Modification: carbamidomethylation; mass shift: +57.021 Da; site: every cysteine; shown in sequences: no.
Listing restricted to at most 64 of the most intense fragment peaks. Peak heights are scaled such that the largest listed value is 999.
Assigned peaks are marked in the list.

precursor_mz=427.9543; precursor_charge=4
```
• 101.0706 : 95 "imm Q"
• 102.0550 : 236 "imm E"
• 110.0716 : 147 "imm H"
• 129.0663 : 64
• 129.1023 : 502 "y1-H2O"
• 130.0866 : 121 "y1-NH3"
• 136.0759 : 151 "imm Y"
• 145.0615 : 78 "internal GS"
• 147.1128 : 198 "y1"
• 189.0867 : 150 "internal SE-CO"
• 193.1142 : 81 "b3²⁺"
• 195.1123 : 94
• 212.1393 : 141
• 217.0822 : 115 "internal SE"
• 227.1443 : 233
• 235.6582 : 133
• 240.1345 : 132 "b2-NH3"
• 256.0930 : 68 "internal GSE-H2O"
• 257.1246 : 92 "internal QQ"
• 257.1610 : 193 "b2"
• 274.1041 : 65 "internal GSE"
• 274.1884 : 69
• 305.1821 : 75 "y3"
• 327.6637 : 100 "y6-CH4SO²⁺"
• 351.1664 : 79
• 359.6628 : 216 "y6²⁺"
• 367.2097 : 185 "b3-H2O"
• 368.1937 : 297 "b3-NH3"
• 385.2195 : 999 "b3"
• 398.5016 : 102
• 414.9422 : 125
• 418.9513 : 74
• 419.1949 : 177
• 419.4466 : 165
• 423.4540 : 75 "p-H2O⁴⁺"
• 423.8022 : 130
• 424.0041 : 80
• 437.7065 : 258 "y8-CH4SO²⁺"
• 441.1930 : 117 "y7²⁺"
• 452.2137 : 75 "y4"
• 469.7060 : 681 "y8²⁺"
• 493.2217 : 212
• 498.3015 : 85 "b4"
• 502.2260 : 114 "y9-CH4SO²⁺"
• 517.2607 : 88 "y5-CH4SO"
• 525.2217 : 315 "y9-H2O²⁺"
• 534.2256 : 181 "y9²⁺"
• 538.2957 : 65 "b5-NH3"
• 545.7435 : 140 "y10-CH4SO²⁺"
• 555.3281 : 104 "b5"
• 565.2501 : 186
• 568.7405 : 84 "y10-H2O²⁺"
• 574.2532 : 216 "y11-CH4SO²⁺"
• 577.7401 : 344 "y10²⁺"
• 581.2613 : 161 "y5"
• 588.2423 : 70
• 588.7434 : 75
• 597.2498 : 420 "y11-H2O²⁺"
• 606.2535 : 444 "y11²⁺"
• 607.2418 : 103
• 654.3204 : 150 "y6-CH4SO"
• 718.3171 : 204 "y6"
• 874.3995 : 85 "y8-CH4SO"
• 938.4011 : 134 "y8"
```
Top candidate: KQQLGSEGYHEM[Oxidation]GTK, confident, 99%
Chemical formula: C71H113N21O26S | Calculated mass: 1707.7886 Da | Error: -0.3 ppm | Matched intensity: 79% | Bond coverage: 12 of 14 | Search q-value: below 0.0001 | Observed mass: 1707.788 Da | Residues whose order the peaks leave open: K1-Q2, G13-T14

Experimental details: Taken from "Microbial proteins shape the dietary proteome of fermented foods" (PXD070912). Sample conditions: material: tempeh; extract: SDS lysate, S-Trap tryptic peptides. The proteins had been digested by trypsin. The instrument was Orbitrap Exploris 480, and the fragmentation method was HCD.